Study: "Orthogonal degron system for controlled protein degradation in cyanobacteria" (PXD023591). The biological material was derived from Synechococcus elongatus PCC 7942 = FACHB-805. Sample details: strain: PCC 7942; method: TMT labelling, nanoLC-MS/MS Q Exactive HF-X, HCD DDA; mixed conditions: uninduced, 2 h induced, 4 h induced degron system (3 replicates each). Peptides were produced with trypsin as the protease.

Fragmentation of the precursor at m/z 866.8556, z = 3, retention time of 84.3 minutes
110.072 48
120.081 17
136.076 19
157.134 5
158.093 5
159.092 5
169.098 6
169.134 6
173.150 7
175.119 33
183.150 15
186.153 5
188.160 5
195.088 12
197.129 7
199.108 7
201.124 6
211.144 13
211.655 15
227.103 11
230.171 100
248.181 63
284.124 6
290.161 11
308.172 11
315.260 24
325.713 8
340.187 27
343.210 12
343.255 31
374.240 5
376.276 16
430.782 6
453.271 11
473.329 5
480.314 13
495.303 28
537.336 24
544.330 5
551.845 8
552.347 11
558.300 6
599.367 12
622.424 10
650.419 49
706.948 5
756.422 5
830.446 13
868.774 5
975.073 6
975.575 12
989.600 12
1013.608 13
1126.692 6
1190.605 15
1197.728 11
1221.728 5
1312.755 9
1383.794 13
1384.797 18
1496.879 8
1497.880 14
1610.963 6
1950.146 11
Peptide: (+229.16)-IHGLPLEIIADAINQAK(+229.16)PAR [very high, 99%]
Modified residues: a TMT 6/10/11-plex tag on the N-terminus and a TMT 6/10/11-plex tag on K17
Chemical formula: C112[13C]8H202N30[15N]2O31
Calculated monoisotopic mass: 2597.5423 Da
Precursor mass error: +1.0 ppm
Backbone bonds with an ion: 15 of 19
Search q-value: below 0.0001
Neutral mass: 2597.545 Da
Ions assigned: immonium H at 110.072, y1-NH3 at 158.093, internal PA at 169.098, y1 at 175.119, internal LP-CO at 183.150, internal HG at 195.088, internal LP at 211.144, intact tag at 230.171, internal HGL at 308.172, a1 at 315.260, b4^2 at 325.713, internal PLE at 340.187, y3 at 343.210, b1 at 343.255, b5^2 at 374.240, b6^2 at 430.782, internal LPLE at 453.271, b2 at 480.314, b7^2 at 495.303, b3 at 537.336, b8^2 at 551.845, y9^2 at 599.367, a4 at 622.424, b4 at 650.419, y16^2 at 975.073, y16^2 isotope at 975.575, b7 at 989.600, y7 at 1013.608, y8 at 1126.692, y9 at 1197.728, y10 at 1312.755, y11 at 1383.794, y11 isotope at 1384.797, y12 at 1496.879, y12 isotope at 1497.880